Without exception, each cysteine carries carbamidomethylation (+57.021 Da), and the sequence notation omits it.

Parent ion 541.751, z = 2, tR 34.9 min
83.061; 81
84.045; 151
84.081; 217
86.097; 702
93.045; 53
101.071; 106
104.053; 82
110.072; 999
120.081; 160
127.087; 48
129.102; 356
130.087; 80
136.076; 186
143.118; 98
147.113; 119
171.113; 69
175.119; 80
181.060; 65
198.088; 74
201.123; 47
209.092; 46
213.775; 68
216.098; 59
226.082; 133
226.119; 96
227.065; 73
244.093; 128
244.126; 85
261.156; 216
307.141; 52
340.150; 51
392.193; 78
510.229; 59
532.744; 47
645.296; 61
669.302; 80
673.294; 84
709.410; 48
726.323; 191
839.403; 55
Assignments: 147.113 y1+; 261.156 y2+; 392.193 y3+; 669.302 y6+; 726.323 y7+; 839.403 y8+; 244.093 b2+; 129.102 y1-H2O+; 130.087 y1-NH3+; 244.126 y2-NH3+; 226.082 b2-H2O+; 227.065 b2-NH3+; 340.150 b3-NH3+; 510.229 b6-H2O+; 673.294 b7-H2O+; 101.071 a1+; 216.098 a2+; 532.744 precursor-H2O++; 143.118 int. LG-CO; 171.113 int. LG; 84.045 Q-NH3 immonium; 84.081 K-NH3 immonium; 86.097 L/I immonium; 104.053 M immonium; 136.076 Y immonium
Ranking:
- QDLGGGYMNK	0.99
Elemental formula: C45H71N13O16S
Share of listed intensity explained: 64%
Protein: Sema domain-containing protein (DPMN_105722, A0A9D4K3P0)
Precursor neutral mass: 1081.487 Da
Stretches of unproven order: Q1-D2, G5-Y7

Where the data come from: Derived from Dreissena polymorpha. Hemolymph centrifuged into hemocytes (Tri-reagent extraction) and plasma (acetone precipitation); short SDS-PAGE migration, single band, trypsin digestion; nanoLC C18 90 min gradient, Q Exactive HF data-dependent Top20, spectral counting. Proteolysis: trypsin. Analysis was carried out on Q Exactive HF.